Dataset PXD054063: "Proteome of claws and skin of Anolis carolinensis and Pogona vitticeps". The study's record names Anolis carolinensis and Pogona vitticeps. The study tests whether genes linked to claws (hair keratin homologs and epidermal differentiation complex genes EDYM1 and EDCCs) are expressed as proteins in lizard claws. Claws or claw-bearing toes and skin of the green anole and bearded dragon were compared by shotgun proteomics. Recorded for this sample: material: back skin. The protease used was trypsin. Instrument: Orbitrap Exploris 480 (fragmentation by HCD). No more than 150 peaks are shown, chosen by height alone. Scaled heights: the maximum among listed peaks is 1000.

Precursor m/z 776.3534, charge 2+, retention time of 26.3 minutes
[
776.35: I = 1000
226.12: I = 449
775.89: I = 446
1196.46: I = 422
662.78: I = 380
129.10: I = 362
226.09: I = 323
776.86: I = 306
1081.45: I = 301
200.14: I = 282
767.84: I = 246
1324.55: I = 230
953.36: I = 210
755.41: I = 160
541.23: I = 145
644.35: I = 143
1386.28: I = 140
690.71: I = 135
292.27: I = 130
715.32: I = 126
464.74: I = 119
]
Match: QVKDEDFEGDQNK, 90%
PTMs: none
Precursor error: +4.7 ppm
Bonds covered: 4 of 12
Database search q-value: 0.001
From protein: DNA polymerase (POLA1, A0A803TMB1)
Position in protein: 753-765
Ion assignments: {"1081.45": "y9", "541.23": "y9(2+)", "1196.46": "y10 +D", "1324.55": "y11 +K", "662.78": "y11(2+)", "715.32": "b6", "129.10": "y1-H2O", "200.14": "a2", "767.84": "precursor-NH3(2+)", "776.35": "precursor(2+)", "776.86": "precursor(2+)+i"}